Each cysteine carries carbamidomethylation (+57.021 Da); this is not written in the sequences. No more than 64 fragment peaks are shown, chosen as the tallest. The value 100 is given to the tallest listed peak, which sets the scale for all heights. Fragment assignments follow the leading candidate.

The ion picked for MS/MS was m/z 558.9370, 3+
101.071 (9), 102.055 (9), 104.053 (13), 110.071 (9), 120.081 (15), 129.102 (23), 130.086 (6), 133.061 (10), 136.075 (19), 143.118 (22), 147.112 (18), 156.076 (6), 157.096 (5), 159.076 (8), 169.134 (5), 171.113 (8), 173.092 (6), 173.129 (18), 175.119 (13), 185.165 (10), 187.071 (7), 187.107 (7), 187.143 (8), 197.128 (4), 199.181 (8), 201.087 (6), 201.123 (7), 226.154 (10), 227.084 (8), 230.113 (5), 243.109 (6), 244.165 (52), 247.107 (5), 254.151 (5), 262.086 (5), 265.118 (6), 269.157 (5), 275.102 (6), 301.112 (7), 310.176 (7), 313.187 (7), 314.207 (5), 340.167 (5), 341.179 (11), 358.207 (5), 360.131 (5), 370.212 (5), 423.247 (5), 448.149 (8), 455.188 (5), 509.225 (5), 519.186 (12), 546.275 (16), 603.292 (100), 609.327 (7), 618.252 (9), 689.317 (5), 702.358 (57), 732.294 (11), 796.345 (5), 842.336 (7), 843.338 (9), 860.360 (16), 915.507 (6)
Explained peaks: 147.112 = y1 | 244.165 = y2 | 358.207 = y3 | 546.275 = y5 | 603.292 = y6 | 702.358 = y7 | 187.071 = b2 | 301.112 = b3 | 448.149 = b4 | 519.186 = b5 | 618.252 = b6 | 732.294 = b8 | 860.360 = b10 | 129.102 = y1-H2O | 130.086 = y1-NH3 | 226.154 = y2-H2O | 341.179 = y3-NH3 | 455.188 = b5-CH4SO | 842.336 = b10-H2O | 843.338 = b10-NH3 | 159.076 = a2 | 143.118 = int(AV-CO) | 157.096 = int(VG) | 171.113 = int(AV) | 243.109 = int(GGAG) | 262.086 = int(NM[Oxidation]) | 360.131 = int(GGMN) | 104.053 = M immonium
Ranking: {"DANM[Oxidation]AVGGAGIVGGMNPK": "99%"}
Mods: oxidation on M4
Calculated monoisotopic mass: 1673.7865 Da
Share of listed intensity explained: 63%
Observed mass: 1673.789 Da

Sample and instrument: Proteins were cut into peptides with trypsin. Instrument and fragmentation method: Q Exactive HF, HCD.